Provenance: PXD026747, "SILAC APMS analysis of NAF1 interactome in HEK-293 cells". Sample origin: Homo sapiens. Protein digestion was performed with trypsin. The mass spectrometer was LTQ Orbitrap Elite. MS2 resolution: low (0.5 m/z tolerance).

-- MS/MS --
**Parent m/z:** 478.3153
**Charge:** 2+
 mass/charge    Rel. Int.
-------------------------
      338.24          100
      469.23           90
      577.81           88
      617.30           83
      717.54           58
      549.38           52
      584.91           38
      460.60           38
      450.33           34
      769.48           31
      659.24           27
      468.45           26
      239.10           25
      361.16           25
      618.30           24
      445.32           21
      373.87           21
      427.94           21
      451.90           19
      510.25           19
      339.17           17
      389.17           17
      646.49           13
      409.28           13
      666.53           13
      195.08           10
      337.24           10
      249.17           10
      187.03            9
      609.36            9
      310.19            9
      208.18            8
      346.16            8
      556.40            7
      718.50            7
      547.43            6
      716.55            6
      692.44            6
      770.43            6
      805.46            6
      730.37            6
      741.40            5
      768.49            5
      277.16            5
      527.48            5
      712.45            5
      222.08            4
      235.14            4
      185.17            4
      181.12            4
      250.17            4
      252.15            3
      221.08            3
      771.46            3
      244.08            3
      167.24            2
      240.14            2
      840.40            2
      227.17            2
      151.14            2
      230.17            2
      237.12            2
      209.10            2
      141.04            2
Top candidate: THAVLVALK(+4)
Chance of being right: 99%
Modified residues: a SILAC label on K9; Monoisotopic mass: 954.6164 Da; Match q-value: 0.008; From protein: Proteasome subunit alpha type-1 (PSMA1, P25786); Protein positions: 42-50
What each peak is:
precursor-H2O^2: 469.23
y7: 717.54
b2: 239.10
y8^2: 427.94
y6: 646.49
b4: 409.28
b3: 310.19
y7+i: 718.50
y5: 547.43
b7: 692.44
b8: 805.46
b2-H2O: 221.08
y1: 151.14